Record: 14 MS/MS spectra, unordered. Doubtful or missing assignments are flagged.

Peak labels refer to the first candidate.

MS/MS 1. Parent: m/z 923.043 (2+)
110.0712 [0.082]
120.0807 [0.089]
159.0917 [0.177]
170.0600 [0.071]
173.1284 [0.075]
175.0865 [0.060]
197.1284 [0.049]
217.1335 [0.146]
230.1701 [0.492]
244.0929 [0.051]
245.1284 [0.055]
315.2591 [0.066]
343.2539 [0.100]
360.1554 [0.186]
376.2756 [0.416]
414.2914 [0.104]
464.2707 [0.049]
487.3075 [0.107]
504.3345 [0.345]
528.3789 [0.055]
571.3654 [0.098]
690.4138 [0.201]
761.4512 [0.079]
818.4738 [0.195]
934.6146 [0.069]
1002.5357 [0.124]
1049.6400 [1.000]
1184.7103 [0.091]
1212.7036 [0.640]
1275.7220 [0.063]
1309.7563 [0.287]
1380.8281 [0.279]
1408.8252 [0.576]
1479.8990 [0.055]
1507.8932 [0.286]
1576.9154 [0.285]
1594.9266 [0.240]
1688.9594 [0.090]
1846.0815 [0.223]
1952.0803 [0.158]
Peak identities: b1 +[+229.1629]-L (343.2539); b3 +LD (571.3654); a1 (315.2591); imm(F) (120.0807); tag ion (230.1701)
Sequences that fit:
  [+229.1629]-LLDFTQAQILQGLR (about even)

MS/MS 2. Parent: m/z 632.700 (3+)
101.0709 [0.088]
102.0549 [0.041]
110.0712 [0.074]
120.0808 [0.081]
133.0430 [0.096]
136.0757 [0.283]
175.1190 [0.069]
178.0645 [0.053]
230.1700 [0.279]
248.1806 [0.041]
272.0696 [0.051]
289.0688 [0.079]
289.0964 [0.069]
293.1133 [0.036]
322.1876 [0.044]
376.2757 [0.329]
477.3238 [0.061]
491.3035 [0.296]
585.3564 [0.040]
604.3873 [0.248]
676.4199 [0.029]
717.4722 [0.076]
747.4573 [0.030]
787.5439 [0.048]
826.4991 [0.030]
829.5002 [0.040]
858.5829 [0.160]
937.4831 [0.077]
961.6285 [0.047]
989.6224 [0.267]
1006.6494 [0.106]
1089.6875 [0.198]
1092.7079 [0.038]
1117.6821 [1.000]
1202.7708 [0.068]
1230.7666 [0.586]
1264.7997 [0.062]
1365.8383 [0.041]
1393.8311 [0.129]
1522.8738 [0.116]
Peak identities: y1 +K[+229.1629] (376.2757); y2 +T (477.3238); y4 +AQ (676.4199); y5 +A (747.4573); y9 (1117.6821); b7 (937.4831); y6-17 (829.5002); imm(Q) (101.0709); imm(F) (120.0808); tag ion (230.1700)
Sequences that fit:
  [+229.1629]-FSLSDGTLVAAQTK[+229.1629] (highly likely)
Backbone bonds with an ion: 6 of 13

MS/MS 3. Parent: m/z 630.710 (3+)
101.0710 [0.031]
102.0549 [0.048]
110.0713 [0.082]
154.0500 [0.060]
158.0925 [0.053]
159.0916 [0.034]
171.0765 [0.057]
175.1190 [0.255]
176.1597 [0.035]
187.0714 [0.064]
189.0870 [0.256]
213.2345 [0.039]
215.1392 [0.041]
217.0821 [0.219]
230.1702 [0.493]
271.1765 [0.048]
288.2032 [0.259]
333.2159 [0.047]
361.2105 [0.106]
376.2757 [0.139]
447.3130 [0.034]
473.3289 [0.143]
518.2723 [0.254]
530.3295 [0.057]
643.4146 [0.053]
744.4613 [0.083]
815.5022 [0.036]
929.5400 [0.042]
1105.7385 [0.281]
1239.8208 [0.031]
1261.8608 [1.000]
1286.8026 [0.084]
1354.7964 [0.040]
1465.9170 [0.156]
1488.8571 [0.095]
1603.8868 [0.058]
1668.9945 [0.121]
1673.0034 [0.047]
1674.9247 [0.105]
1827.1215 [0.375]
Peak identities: y1 +K[+229.1629] (376.2757); y2 +P (473.3289); b1 +[+229.1629]-M (361.2105); y7-64 (1239.8208); y7-17 (1286.8026); y9-64 (1465.9170); a1 (333.2159); imm(E) (102.0549); tag ion (230.1702)
Sequences that fit:
  [+229.1629]-MPEM[+15.9949]NIK[+229.1629]VPK[+229.1629] (highly likely)
Backbone bonds with an ion: 3 of 9

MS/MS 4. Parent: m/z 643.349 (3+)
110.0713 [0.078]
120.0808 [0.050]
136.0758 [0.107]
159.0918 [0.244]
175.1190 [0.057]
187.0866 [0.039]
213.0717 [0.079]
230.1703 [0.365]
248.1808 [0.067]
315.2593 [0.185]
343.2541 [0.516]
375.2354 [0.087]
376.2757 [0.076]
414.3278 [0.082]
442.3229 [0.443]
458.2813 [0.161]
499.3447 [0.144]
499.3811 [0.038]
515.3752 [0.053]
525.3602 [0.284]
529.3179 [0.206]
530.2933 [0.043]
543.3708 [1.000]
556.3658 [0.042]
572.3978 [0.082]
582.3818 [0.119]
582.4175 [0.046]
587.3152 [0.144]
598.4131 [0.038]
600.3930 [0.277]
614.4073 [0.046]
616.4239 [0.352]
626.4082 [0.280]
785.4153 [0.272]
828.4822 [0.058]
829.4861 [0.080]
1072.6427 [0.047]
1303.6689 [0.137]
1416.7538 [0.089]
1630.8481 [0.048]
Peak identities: y1 +R (175.1190); y3 +SL (375.2354); y5 +PD (587.3152); y7 +PT (785.4153); b1 +[+229.1629]-L (343.2541); b3 +GE (529.3179); b5 +LW (828.4822); a1 (315.2593); imm(W) (159.0918); tag ion (230.1703)
Sequences that fit:
  [+229.1629]-LGELWVTDPTPDSLR (almost certain)
Backbone bonds with an ion: 7 of 14

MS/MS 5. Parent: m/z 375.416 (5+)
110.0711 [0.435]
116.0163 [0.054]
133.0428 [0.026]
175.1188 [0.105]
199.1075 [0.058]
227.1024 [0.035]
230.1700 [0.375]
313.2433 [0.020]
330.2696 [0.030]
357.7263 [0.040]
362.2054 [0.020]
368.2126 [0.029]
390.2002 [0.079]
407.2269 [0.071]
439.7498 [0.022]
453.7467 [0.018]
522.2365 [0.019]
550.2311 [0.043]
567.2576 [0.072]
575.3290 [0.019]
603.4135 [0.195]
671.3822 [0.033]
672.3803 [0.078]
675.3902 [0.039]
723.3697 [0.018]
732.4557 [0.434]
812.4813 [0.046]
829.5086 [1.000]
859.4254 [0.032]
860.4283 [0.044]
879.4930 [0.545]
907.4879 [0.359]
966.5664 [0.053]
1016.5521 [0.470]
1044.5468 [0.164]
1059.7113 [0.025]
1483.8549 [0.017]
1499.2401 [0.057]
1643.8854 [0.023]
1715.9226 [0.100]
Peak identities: y1 +R (175.1188); y3 +AK[+229.1629] (603.4135); y4 +E (732.4557); y5 +P (829.5086); y6 +H (966.5664); y8 +C[+57.0215]K[+229.1629] (1483.8549); b1 +[+229.1629]-C[+57.0215] (390.2002); b2 +C[+57.0215] (550.2311); b3 +K[+229.1629] (907.4879); b4 +H (1044.5468); y4-18^2 (357.7263); y5-17 (812.4813); a1 (362.2054); a2 (522.2365); a3 (879.4930); a4 (1016.5521); int PE-28 (199.1075); int PE (227.1024); imm(H) (110.0711); imm(C(cam)) (133.0428); tag ion (230.1700)
Sequences that fit:
  [+229.1629]-C[+57.0215]C[+57.0215]K[+229.1629]HPEAK[+229.1629]R (almost certain)
Backbone bonds with an ion: 7 of 8

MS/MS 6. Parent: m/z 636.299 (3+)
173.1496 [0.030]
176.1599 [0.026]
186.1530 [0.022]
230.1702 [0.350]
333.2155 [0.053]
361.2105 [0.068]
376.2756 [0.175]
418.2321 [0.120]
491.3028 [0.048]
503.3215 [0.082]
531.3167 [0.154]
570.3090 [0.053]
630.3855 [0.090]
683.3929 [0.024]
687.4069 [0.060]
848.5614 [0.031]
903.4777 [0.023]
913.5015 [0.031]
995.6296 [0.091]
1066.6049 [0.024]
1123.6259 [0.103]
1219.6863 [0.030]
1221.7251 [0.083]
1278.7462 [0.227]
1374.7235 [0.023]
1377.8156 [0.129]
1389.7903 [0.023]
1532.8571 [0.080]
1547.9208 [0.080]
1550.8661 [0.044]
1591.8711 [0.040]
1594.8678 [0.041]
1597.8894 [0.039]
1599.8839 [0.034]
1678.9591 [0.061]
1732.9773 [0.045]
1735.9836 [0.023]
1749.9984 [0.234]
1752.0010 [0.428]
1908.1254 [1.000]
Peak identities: b4 (570.3090); b5 +L (683.3929); tag ion (230.1702)
Sequences that fit:
  [+229.1629]-AGPDLASC[+57.0215]LDVDEC[+57.0215]R (about even)

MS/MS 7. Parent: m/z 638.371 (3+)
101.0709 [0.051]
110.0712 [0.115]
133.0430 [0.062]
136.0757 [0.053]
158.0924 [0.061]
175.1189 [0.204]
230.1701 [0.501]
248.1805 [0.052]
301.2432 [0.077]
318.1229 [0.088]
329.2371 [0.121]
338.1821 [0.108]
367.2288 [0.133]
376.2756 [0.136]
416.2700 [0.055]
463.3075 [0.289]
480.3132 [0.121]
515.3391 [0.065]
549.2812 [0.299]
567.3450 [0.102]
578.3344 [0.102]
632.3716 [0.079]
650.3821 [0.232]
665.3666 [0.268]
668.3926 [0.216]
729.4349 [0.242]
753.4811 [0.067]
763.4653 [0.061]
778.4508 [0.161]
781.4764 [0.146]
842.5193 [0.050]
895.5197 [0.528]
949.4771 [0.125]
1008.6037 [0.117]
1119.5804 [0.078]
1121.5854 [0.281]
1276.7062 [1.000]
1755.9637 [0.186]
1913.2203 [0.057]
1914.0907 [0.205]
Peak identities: y1 +R (175.1189); y2 +Y (338.1821); y11^2 (778.4508); y1-17 (158.0924); precursor-18^3 (632.3716); imm(Q) (101.0709); imm(Y) (136.0757); tag ion (230.1701)
Sequences that fit:
  [+229.1629]-QSFVLK[+229.1629]EGVEYR (more likely than not)

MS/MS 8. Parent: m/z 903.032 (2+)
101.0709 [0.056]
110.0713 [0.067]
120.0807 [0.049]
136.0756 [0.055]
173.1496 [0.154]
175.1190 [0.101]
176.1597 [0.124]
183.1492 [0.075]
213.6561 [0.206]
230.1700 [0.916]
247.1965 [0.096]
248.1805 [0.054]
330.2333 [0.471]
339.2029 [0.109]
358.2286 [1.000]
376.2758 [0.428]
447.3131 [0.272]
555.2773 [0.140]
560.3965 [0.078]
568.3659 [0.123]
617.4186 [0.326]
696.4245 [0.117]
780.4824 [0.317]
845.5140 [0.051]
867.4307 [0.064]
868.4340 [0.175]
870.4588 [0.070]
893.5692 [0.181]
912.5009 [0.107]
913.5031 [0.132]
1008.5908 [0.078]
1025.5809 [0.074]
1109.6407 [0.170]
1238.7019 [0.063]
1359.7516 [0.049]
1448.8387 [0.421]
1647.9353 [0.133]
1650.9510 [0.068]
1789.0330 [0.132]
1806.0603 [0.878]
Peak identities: y1 +K[+229.1629] (376.2758); y2 +A (447.3131); y3 +L (560.3965); y4 +G (617.4186); y5 +Y (780.4824); y6 +I (893.5692); y7 +D (1008.5908); y8 +T (1109.6407); b1 +[+229.1629]-Q (358.2286); b3 +PL (568.3659); b4 +Q (696.4245); b6 +TD (912.5009); b7 +I (1025.5809); a1 (330.2333); int PLQ (339.2029); int PLQTD (555.2773); imm(Q) (101.0709); imm(Y) (136.0756); tag ion (230.1700)
Sequences that fit:
  [+229.1629]-QPLQTDIYGLAK[+229.1629] (almost certain)
Backbone bonds with an ion: 10 of 11

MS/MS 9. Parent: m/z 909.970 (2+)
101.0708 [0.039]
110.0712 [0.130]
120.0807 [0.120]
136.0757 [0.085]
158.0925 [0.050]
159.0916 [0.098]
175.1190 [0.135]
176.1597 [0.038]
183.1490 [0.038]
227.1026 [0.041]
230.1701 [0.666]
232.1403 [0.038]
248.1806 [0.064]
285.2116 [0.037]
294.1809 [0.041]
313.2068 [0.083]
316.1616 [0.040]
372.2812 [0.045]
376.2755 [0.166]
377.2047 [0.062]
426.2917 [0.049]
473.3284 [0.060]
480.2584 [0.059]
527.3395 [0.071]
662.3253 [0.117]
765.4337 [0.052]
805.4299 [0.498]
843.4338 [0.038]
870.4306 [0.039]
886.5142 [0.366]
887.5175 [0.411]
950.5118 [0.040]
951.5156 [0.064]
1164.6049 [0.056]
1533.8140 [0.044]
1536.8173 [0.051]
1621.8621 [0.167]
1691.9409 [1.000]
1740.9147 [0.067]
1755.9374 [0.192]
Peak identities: y1 +R (175.1190); y2 +G (232.1403); y4 +FT (480.2584); y8 (950.5118); b1 +[+229.1629]-M[+15.9949] (377.2047); y1-17 (158.0925); y3-17 (316.1616); y8-64 (886.5142); y10-64 (1164.6049); b2-64 (426.2917); b3-64 (527.3395); b5-64 (805.4299); imm(F) (120.0807); imm(Y) (136.0757); tag ion (230.1701); y8-64+i (887.5175)
Sequences that fit:
  [+229.1629]-M[+15.9949]LTYDPM[+15.9949]LLFTGR (highly likely)
Backbone bonds with an ion: 5 of 12

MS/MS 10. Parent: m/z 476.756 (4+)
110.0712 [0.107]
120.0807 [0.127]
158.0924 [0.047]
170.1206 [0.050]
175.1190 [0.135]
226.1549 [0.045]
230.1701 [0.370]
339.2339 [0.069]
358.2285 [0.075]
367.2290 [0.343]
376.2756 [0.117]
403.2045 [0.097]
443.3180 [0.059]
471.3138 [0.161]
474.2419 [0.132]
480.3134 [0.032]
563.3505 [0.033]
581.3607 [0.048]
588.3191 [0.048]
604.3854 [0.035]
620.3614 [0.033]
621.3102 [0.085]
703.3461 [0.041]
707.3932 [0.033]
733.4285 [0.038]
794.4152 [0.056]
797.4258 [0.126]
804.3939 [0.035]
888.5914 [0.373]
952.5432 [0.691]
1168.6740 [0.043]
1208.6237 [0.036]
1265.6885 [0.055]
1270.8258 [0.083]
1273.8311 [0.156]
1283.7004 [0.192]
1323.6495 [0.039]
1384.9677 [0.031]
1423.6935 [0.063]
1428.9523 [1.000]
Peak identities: y1 +R (175.1190); y3 +NN (403.2045); y4 +A (474.2419); y5 +F (621.3102); y8 +K[+229.1629]DD (1208.6237); y9 +D (1323.6495); b1 +[+229.1629]-H (367.2290); b2 +I (480.3134); b3 +T (581.3607); b6 +DK[+229.1629]D (1168.6740); b7 +D (1283.7004); y1-17 (158.0924); b3-18 (563.3505); b7-18 (1265.6885); a1 (339.2339); int DK[+229.1629]D (588.3191); int DK[+229.1629]DD (703.3461); imm(H) (110.0712); imm(F) (120.0807); tag ion (230.1701)
Sequences that fit:
  [+229.1629]-HITDK[+229.1629]DDFANNR (almost certain)
Backbone bonds with an ion: 9 of 11

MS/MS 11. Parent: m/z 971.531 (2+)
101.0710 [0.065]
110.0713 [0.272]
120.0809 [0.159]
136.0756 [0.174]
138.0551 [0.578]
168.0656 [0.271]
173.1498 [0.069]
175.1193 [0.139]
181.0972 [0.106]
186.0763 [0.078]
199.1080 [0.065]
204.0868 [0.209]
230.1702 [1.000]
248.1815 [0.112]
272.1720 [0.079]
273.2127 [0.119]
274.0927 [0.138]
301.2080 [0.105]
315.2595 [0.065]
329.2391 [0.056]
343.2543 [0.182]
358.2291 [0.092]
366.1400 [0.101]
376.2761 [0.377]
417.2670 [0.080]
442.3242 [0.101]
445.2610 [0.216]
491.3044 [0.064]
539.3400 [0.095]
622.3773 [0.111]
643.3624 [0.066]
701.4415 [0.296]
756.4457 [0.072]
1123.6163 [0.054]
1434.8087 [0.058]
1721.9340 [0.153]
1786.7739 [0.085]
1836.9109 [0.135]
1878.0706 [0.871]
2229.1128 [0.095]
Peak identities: y1 +K[+229.1629] (376.2761); y2 +Y (539.3400); b1 +[+229.1629]-A (301.2080); b2 +G (358.2291); b3 +S (445.2610); b5 +PT (643.3624); b6 +L (756.4457); y3-64 (622.3773); a1 (273.2127); a3 (417.2670); imm(Y) (136.0756); tag ion (230.1702)
Sequences that fit:
  [+229.1629]-AGSPTLLNC[+57.0215]LM[+15.9949]YK[+229.1629] (almost certain)
Backbone bonds with an ion: 7 of 12

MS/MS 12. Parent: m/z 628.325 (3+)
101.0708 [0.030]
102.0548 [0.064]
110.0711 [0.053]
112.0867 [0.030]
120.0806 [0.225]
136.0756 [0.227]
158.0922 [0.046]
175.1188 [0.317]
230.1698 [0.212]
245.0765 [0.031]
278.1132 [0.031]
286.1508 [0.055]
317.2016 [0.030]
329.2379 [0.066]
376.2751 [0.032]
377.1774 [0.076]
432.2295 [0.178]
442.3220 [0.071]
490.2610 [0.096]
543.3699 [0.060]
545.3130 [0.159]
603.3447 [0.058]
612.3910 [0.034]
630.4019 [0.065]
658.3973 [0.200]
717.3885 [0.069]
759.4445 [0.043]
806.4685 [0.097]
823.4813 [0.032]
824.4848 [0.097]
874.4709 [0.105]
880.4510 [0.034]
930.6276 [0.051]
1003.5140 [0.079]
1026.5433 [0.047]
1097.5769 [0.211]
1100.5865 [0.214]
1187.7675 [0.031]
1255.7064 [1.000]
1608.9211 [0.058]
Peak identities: y1 +R (175.1188); y3 +SD (377.1774); y4 +L (490.2610); y5 +L (603.3447); y6 +N (717.3885); y7 +Y (880.4510); b1 +[+229.1629]-V (329.2379); b2 +L (442.3220); b3 +T (543.3699); b4 +S (630.4019); b5 +E (759.4445); b6 +D (874.4709); b7 +E (1003.5140); y1-17 (158.0922); b4-18 (612.3910); imm(E) (102.0548); imm(R-17) (112.0867); imm(Y) (136.0756); tag ion (230.1698)
Sequences that fit:
  [+229.1629]-VLTSEDEYNLLSDR (almost certain)
Backbone bonds with an ion: 12 of 13

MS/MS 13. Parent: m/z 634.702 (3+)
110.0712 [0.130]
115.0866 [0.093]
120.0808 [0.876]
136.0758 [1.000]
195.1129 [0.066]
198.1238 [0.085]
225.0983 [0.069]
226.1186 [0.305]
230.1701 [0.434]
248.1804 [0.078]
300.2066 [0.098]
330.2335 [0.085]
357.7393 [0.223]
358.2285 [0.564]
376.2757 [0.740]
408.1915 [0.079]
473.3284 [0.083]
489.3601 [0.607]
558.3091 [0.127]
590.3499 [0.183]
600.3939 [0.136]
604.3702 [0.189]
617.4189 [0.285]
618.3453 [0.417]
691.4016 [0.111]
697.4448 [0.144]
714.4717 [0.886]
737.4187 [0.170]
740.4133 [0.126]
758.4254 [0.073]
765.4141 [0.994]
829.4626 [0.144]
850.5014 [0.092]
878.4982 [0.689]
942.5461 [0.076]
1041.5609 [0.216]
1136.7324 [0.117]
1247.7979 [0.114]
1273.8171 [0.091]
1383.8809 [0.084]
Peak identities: y1 +K[+229.1629] (376.2757); y2 +I (489.3601); y3 +Q (617.4189); y4 +P (714.4717); y4^2 (357.7393); b1 +[+229.1629]-Q (358.2285); b3 +PY (618.3453); b4 +F (765.4141); b5 +I (878.4982); b6 +Y (1041.5609); y3-17 (600.3939); y4-17 (697.4448); a1 (330.2335); a3 (590.3499); a4 (737.4187); a5 (850.5014); int PQ-28 (198.1238); int PQ (226.1186); int PYF (408.1915); imm(F) (120.0808); imm(Y) (136.0758); tag ion (230.1701)
Sequences that fit:
  [+229.1629]-QPYFIYFPQIK[+229.1629] (almost certain)
Backbone bonds with an ion: 9 of 10

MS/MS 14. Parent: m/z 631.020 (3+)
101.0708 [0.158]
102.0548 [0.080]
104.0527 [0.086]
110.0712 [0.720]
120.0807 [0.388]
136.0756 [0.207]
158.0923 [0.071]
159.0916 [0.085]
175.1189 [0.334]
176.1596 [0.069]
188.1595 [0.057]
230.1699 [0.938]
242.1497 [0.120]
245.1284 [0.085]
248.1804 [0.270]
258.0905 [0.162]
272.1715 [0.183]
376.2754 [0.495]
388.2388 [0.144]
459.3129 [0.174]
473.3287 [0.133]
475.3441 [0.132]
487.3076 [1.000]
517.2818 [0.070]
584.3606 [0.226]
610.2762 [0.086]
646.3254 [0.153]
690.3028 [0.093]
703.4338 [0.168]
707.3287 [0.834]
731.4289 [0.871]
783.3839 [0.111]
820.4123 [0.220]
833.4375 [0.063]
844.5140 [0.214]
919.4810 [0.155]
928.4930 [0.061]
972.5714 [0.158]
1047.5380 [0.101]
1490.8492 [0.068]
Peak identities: y1 +R (175.1189); y4 +C[+57.0215]FQ (610.2762); y5 +P (707.3287); y6 +I (820.4123); y7 +V (919.4810); y8 +Q (1047.5380); b2 +[+229.1629]-TG (388.2388); b3 +V (487.3076); b4 +P (584.3606); b5 +F (731.4289); b6 +L (844.5140); b7 +Q (972.5714); y1-17 (158.0923); y5-17 (690.3028); a3 (459.3129); a5 (703.4338); int LQ (242.1497); int PF (245.1284); int PC[+57.0215] (258.0905); imm(Q) (101.0708); imm(F) (120.0807); tag ion (230.1699)
Sequences that fit:
  [+229.1629]-TGVPFLQVIPC[+57.0215]FQR (almost certain)
Backbone bonds with an ion: 10 of 13

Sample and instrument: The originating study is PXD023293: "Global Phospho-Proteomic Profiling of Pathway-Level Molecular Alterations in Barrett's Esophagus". Sample source (organism): Homo sapiens. The peptides result from digestion with trypsin. Instrument | Q Exactive HF-X. The peak lists were processed by MaxQuant, which moves fragments of known charge to their 1+ m/z.